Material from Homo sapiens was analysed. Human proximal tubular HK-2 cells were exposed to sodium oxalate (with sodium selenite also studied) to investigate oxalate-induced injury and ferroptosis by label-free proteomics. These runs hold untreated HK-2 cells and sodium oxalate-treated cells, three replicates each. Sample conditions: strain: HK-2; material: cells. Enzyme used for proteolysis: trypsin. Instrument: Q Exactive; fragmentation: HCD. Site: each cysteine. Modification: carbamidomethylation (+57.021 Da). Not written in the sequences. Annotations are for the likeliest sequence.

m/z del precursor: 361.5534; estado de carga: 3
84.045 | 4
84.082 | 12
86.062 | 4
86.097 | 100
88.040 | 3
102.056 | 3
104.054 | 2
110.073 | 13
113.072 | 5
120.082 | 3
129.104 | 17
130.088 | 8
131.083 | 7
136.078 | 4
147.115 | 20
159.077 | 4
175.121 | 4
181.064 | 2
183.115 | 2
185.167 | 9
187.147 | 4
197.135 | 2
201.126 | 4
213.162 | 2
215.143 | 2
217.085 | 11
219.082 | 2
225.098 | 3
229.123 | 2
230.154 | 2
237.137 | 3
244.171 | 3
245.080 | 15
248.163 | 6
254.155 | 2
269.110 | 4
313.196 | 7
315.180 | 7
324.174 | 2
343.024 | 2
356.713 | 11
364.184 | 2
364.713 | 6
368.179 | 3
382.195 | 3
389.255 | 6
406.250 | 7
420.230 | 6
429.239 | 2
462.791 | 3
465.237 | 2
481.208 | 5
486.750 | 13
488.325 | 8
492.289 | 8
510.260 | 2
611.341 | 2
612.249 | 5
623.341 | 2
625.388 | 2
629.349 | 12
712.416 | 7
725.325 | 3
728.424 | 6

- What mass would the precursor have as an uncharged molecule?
  It comes to 1081.638 Da, via (m/z − 1.00728) × 3.

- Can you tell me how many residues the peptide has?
  The peptide is 10 residues long.

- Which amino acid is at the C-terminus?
  Arginine, i.e. R.

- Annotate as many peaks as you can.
  175.121 is y1 +R | 389.255 is y3 +TL | 488.325 is y4 +V | 625.388 is y5 +H | 313.196 is y5²⁺ | 712.416 is y6 +S | 356.713 is y6²⁺ | 406.250 is y7²⁺ +V | 462.791 is y8²⁺ +L | 159.077 is b2 +GT | 254.155 is b3-H2O | 131.083 is a2 | 244.171 is a3 | 183.115 is int VT-H2O | 185.167 is int LV-CO | 187.147 is int TL-CO | 201.126 is int VT | 213.162 is int LV | 215.143 is int TL | 237.137 is int HV | 86.097 is Imm-L/I | 110.073 is Imm-H

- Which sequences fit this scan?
  GTLVSHVTLR
Confidence: high, 99%